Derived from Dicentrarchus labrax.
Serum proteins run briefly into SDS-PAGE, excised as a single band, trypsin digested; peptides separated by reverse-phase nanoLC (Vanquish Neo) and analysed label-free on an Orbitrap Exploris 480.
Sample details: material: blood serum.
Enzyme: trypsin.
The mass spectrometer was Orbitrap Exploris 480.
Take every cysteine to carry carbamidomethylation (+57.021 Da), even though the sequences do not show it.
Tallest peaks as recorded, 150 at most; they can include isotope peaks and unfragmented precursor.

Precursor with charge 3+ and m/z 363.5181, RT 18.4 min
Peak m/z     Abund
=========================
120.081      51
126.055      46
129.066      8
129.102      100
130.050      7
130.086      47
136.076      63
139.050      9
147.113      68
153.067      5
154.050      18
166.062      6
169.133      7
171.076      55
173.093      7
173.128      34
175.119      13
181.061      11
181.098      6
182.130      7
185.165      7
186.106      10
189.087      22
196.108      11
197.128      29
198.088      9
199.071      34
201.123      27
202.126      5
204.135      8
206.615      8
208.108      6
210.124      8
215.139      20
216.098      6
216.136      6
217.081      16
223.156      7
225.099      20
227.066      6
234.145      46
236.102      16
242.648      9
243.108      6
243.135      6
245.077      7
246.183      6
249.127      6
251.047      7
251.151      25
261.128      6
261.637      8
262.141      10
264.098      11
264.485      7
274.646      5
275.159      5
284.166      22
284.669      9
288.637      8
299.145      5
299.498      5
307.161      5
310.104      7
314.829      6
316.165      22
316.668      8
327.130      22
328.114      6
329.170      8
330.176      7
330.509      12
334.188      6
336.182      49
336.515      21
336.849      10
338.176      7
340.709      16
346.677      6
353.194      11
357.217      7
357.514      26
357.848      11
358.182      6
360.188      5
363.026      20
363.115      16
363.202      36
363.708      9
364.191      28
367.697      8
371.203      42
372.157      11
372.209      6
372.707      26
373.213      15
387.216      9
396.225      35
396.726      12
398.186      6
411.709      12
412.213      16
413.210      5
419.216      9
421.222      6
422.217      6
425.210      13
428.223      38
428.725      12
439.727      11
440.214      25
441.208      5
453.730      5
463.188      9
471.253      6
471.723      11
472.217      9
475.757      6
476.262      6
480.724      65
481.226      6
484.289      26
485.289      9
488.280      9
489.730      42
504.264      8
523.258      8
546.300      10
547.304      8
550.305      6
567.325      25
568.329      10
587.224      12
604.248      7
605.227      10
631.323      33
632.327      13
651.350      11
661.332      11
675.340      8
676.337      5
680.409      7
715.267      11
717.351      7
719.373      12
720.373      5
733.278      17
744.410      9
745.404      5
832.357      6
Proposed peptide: QSEIM(ox)LHSK
Confidence: almost certain, 99%
PTMs: oxidation on M5
Formula: C45H77N13O16S
Intensity explained: 35%
Bond coverage: 7 of 8
From protein: Hephaestin (cp, A0A8C4EIT7)
Residues: 710-718
Species: Dicentrarchus labrax
Observed mass: 1087.532 Da
Order taken from the database: Q1-S2
Fragment ions:
* 129.102 = y1-H2O
* 130.086 = y1-NH3
* 147.113 = y1
* 186.106 = y3²⁺
* 198.088 = b2-H2O
* 199.071 = b2-NH3
* 216.098 = b2
* 216.136 = y2-H2O
* 234.145 = y2
* 242.648 = y4²⁺
* 284.166 = y5-CH4SO²⁺
* 284.669 = y5-CH4SO²⁺ M+1
* 307.161 = y5-H2O²⁺
* 316.165 = y5²⁺
* 316.668 = y5²⁺ M+1
* 327.130 = b3-H2O
* 328.114 = b3-NH3
* 340.709 = y6-CH4SO²⁺
* 353.194 = y3-H2O
* 357.514 = precursor-H2O³⁺
* 357.848 = precursor-H2O³⁺ M+1
* 358.182 = precursor-H2O³⁺ M+2
* 371.203 = y3
* 372.209 = y3 M+1
* 372.707 = y6²⁺
* 398.186 = int(M(ox)LH)
* 428.223 = y7-H2O²⁺
* 428.725 = y7-H2O²⁺ M+1
* 440.214 = b4-H2O
* 471.723 = b8²⁺
* 484.289 = y4
* 485.289 = y4 M+1
* 567.325 = y5-CH4SO
* 568.329 = y5-CH4SO M+1
* 631.323 = y5
* 632.327 = y5 M+1
* 680.409 = y6-CH4SO
* 744.410 = y6